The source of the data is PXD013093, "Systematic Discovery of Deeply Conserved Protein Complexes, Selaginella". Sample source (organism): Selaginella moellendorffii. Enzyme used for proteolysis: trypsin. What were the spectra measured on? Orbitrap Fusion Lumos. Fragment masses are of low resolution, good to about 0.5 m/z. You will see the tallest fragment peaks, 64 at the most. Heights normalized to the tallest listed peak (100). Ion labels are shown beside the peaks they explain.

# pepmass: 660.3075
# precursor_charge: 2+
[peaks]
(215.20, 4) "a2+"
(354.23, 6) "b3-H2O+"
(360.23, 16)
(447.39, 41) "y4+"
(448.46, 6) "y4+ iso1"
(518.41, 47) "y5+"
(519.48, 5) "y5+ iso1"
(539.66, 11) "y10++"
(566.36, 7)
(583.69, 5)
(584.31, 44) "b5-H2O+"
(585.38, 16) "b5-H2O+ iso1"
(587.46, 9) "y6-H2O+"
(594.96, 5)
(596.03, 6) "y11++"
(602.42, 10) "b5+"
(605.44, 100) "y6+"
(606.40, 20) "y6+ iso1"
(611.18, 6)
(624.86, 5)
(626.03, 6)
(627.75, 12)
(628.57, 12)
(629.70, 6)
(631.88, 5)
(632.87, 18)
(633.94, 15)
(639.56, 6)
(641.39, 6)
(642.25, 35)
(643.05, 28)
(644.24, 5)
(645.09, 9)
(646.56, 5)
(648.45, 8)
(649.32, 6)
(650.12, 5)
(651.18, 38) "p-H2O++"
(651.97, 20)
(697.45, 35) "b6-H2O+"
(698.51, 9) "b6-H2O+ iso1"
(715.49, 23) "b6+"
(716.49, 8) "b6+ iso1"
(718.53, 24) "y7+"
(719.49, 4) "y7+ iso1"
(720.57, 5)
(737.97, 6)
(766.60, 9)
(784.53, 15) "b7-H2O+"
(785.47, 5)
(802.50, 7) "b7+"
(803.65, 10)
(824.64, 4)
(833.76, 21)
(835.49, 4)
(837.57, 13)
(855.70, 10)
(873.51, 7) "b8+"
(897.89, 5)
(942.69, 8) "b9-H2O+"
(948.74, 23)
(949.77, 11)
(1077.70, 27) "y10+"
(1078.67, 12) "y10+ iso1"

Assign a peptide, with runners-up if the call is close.
ELEDDLSASNAR [confident]

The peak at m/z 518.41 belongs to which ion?
The ion at m/z 518.41 is y5+, corresponding to the last 5 residues (ASNAR), charge 1+.